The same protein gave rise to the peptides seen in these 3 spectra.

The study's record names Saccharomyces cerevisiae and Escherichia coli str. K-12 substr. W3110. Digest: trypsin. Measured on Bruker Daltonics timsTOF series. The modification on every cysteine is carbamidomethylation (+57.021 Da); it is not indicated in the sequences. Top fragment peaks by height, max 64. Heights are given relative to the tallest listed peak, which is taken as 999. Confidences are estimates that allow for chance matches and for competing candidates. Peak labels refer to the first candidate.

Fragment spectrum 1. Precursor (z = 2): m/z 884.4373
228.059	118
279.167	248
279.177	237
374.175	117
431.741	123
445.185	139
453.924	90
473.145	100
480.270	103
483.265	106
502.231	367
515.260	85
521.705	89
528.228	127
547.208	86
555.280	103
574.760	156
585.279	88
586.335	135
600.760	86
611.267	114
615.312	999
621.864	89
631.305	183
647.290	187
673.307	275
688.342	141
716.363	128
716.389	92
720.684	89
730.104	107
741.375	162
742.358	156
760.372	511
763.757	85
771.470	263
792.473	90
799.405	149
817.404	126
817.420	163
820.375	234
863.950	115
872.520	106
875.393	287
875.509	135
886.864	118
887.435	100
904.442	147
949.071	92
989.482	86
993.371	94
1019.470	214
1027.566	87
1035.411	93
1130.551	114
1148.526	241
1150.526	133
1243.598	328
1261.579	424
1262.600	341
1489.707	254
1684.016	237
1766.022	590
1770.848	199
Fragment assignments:
b_5 615.312
b_11 1261.579
b_4 502.231
b_11-H2O 1243.598
b_13 1489.707
y_2 279.167
b_10 1148.526
b_9 1019.470
b_7 817.420
b_7-H2O 799.405
b_8 904.442
b_6 716.363
b_3 374.175
b_8-NH3 887.435
Match: LMEQITTSDELIDFL (0.99)

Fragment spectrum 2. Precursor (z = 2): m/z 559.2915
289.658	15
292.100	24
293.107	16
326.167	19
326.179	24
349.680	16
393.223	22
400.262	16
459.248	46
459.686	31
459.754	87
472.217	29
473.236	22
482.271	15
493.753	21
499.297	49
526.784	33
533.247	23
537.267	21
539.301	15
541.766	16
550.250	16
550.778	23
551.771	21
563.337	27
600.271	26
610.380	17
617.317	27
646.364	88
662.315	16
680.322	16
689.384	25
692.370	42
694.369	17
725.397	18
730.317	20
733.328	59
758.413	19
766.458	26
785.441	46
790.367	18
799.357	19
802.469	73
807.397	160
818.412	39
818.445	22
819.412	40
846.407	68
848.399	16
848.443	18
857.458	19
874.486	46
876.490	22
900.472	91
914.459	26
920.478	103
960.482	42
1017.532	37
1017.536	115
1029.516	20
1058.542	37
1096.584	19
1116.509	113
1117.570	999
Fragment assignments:
p 1117.570
y_7-NH3 900.472
y_5 646.364
y_6 802.469
b_7 846.407
b_6 733.328
y_4 499.297
y_7(2+) 459.248
y_6-NH3 785.441
a_7 13C 819.412
a_7 818.412
b_4 472.217
p-NH3(2+) 550.778
y_6-NH3(2+) 393.223
y_8-NH3 1029.516
y_4-NH3 482.271
Match: AEDRFNLPR (0.99)

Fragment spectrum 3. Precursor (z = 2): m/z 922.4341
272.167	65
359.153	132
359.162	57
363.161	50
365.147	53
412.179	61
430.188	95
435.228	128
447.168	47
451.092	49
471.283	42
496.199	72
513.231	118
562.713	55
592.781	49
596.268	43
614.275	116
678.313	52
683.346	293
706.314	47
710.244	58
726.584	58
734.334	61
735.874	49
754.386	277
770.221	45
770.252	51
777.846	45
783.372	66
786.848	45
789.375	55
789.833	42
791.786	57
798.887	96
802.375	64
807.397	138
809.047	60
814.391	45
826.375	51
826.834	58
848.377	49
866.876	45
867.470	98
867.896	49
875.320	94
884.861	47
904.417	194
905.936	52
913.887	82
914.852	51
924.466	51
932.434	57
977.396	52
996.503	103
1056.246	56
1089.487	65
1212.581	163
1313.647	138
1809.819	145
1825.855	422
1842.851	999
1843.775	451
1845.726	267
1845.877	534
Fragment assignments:
y_5 683.346
y_6 754.386
y_10 1212.581
y_11 1313.647
y_14(2+) 807.397
b_3 359.153
y_3 435.228
b_5-H2O 513.231
b_6-H2O 614.275
y_8 996.503
y_7 867.470
y_14-NH3(2+) 798.887
b_4 430.188
b_14(2+) 783.372
b_4-H2O 412.179
b_9 977.396
b_8 848.377
int. TTDE 447.168
Match: TEQATTTDELAFTRPY (0.99)

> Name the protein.
Malate synthase A (aceB, P08997, Escherichia coli).

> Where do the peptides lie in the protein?
TEQATTTDELAFTRPY (2-17), AEDRFNLPR (232-240), LMEQITTSDELIDFL (510-524).

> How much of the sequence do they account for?
The sequence coverage is 40 of 533 residues, equal to 8%.